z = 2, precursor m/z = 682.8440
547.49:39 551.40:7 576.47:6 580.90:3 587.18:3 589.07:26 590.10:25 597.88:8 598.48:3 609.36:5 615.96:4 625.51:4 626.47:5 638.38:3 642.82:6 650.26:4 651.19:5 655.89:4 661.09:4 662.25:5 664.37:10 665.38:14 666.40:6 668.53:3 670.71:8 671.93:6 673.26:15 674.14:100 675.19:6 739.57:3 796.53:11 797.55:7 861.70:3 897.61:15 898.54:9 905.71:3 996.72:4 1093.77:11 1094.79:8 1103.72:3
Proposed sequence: IGTPVTGYGQESR [99%]
Chemical formula: C58H93N17O21
Precursor mass error: +0.2 ppm
Share of listed intensity explained: 63%
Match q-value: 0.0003
Protein match: Mitochondrial import inner membrane translocase subunit Tim21 (SELMODRAFT_111521, D8S8M6)
Order not fixed by the main ion series: I1-G2, G9-E11, S12-R13
Peak assignments: 576.47 is y5 | 739.57 is y6 | 796.53 is y7 | 897.61 is y8 | 996.72 is y9 | 1093.77 is y10 | 547.49 is y10^2 | 597.88 is y11^2 | 626.47 is b7 | 1103.72 is b11 | 589.07 is y11-H2O^2 | 551.40 is b6-H2O | 674.14 is parent-H2O^2 | 797.55 is y7 M+1 | 898.54 is y8 M+1 | 1094.79 is y10 M+1

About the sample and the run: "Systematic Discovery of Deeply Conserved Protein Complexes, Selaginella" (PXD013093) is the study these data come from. The sample analysed here came from Selaginella moellendorffii. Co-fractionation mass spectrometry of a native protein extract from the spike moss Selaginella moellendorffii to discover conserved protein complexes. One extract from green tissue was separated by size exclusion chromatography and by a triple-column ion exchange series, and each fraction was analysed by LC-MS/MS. Experimental condition: run type: fraction series; material: green tissue; extract: native protein extract, size exclusion chromatography; fraction: SEC fraction 06. Cleaved with trypsin. Mass spectrometer used: Orbitrap Fusion Lumos. Low-resolution MS/MS; allow 0.5 m/z on fragment masses.